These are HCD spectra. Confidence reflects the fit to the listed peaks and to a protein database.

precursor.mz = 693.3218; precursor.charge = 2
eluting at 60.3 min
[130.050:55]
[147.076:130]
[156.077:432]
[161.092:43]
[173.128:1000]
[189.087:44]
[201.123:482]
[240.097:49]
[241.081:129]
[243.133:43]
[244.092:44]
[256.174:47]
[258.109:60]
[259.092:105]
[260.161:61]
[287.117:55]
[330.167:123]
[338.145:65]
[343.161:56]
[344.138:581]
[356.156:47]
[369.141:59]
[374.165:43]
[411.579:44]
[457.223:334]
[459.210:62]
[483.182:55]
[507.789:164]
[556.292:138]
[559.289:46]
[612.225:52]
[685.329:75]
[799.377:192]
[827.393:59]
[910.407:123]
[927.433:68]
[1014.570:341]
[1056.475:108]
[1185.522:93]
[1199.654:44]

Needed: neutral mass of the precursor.
(m/z − 1.00728) × 2 = 1384.629 Da.

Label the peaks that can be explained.
156.077 -> y1 +H; 287.117 -> y2 +M; 344.138 -> y3 +G; 457.223 -> y4 +I; 556.292 -> y5 +V; 685.329 -> y6 +E; 799.377 -> y7 +N; 927.433 -> y8 +Q; 1056.475 -> y9 +E; 1185.522 -> y10 +E; 201.123 -> b2 +SL; 330.167 -> b3 +E; 459.210 -> b4 +E; 910.407 -> y8-NH3; 173.128 -> a2; 240.097 -> int(EQ-H2O); 241.081 -> int(EE-H2O); 243.133 -> int(LE); 244.092 -> int(NE); 258.109 -> int(EQ); 259.092 -> int(EE); 343.161 -> int(NEV)

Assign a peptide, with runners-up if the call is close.
SLEEQNEVIGMH, 99%

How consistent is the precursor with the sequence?
Theoretical m/z 693.3219; mass error -0.2 ppm.

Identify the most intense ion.
Peak at m/z 173.128, assigned a2: the first 2 residues (SL), charge 1+, minus CO.

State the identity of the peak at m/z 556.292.
The peak at m/z 556.292 is y5: the last 5 residues (VIGMH), charge 1+.